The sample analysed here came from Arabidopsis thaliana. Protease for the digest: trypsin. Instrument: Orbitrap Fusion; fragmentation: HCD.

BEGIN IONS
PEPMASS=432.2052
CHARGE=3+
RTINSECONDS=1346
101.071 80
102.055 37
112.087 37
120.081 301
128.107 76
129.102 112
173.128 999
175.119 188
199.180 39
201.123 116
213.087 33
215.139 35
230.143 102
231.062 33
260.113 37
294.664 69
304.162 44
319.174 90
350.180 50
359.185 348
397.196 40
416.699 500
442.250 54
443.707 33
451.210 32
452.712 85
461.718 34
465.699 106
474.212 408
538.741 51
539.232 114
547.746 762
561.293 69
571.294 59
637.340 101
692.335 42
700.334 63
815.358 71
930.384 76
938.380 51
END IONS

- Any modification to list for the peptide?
  Yes. Reportable: deamidation on N4.

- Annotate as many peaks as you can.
  175.119 -> y1 | 230.143 -> y3 2+ | 294.664 -> y4 2+ | 359.185 -> y5 2+ | 416.699 -> y6 2+ | 474.212 -> y7 2+ | 547.746 -> y8 2+ | 201.123 -> b2 | 442.250 -> y3-NH3 | 571.294 -> y4-NH3 | 700.334 -> y5-NH3 | 350.180 -> y5-H2O 2+ | 815.358 -> y6-NH3 | 930.384 -> y7-NH3 | 465.699 -> y7-NH3 2+ | 538.741 -> y8-H2O 2+ | 539.232 -> y8-NH3 2+ | 173.128 -> a2 | 231.062 -> N(deam)D internal | 101.071 -> imm(Q) | 102.055 -> imm(E) | 112.087 -> imm(R-NH3) | 120.081 -> imm(F)

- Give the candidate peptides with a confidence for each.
  TVFN(deam)DEEQRR (very high)

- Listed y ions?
  y1, y3, y4, y5, y6, y7 and y8.

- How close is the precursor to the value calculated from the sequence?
  A theoretical m/z of 432.2056 puts the error at -0.9 ppm.